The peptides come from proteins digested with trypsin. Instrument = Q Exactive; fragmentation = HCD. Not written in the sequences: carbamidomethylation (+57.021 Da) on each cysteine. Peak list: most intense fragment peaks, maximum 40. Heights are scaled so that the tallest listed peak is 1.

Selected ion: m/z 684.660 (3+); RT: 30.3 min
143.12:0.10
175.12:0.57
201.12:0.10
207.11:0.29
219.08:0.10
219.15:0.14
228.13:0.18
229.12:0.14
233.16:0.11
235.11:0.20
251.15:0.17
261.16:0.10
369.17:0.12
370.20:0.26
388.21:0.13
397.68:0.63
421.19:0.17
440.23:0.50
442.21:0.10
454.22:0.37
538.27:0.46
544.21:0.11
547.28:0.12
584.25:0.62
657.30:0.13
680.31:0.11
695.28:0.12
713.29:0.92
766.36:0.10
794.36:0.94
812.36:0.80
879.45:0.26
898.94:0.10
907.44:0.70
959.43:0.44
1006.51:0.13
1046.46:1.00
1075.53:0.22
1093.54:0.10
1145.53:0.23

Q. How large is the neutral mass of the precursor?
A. 2050.958 Da, calculated as (m/z − 1.00728) × 3.

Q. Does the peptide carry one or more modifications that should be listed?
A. No, none.

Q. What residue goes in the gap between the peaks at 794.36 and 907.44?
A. The step is 113.08; leucine or isoleucine (L/I) has residue mass 113.08 and matches it.

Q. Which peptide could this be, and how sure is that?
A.
  HLHYEGGIVSFVEYMDR | near certain

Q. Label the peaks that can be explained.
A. y1 at 175.12; y3 at 421.19; y4 at 584.25; y5 at 713.29; y6 at 812.36; y7 at 959.43; y8 at 1046.46; y9 at 1145.53; b2 at 251.15; b3 at 388.21; b5 at 680.31; b6(2+) at 369.17; b7 at 794.36; b7(2+) at 397.68; b8 at 907.44; b8(2+) at 454.22; b9 at 1006.51; b10 at 1093.54; b10(2+) at 547.28; y5-H2O at 695.28; b3-H2O at 370.20; b10-H2O at 1075.53; b10-H2O(2+) at 538.27; a7 at 766.36; a8 at 879.45; internal VE-CO at 201.12; internal SF-CO at 207.11; internal GGI at 228.13; internal VE at 229.12; internal SF at 235.11

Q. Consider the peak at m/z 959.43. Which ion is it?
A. The peak at m/z 959.43 is the ion y7, which here means the last 7 residues (FVEYMDR), charge 1+.